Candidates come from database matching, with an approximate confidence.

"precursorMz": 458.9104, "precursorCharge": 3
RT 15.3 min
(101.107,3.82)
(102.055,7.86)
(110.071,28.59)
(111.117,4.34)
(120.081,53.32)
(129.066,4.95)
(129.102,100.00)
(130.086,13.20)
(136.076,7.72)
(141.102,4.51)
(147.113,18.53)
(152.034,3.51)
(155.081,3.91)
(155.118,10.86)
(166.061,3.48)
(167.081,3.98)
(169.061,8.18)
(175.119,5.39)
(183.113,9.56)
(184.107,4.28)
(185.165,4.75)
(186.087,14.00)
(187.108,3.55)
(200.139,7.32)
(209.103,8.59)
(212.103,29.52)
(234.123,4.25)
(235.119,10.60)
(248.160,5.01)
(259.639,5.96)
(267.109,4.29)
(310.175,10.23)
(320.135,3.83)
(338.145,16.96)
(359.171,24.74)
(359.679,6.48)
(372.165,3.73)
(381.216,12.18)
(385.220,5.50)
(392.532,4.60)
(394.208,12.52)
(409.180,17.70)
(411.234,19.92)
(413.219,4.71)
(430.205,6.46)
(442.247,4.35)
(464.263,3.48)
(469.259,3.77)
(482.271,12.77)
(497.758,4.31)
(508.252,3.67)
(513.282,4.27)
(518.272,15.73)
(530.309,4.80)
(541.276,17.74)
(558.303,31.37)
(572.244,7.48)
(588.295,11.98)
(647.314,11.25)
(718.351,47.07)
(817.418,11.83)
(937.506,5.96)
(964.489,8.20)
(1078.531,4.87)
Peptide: KAPNFVAEHAYK, probability 99%
Modifications: none
Formula: C64H95N17O17
Calculated mass: 1373.7092 Da
Precursor error: +0.1 ppm
Share of listed intensity explained: 80%
Backbone bonds with an ion: 10 of 11
Species: Caulobacter vibrioides
Residues the ladder does not order: K1-A2
Labelled peaks:
mz,ion
129.102,y1-H2O
120.081,Imm-F
718.351,y6
558.303,b5
212.103,int PN
110.071,Imm-H
359.171,int PNF
411.234,b4
147.113,y1
541.276,b5-NH3
409.180,int AEHA
338.145,int AEH
518.272,y4
130.086,y1-NH3
394.208,b4-NH3
381.216,y3
588.295,y10^2+
817.418,y7
647.314,y5
310.175,y2
183.113,b2-NH3
209.103,int HA
964.489,y8
102.055,Imm-E
136.076,Imm-Y
200.139,b2
359.679,y6^2+
430.205,int APNF
259.639,y4^2+
1078.531,y9
530.309,a5
392.532,y10^3+
497.758,b9^2+
267.109,int EH
184.107,int PN-CO
320.135,int AEH-H2O
101.107,a1
372.165,int HAY

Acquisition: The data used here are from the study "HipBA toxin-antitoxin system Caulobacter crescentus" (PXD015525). Sample species: Caulobacter vibrioides NA1000. Cells lysed by pressure disruption, TCA/acetone protein precipitation, Lys-C/trypsin digestion, SCX fractionation, Fe-IMAC phosphopeptide enrichment; nano-LC C18 reversed phase, Q Exactive data-dependent MS/MS, positive mode. Recorded for this sample: strain: NA1000; material: cells; genotype: wild type; time: exponential phase; medium: PYE; extract: SCX fraction, IMAC phosphopeptide enrichment. Proteins were digested with trypsin. Recorded with HCD fragmentation (instrument: Q Exactive).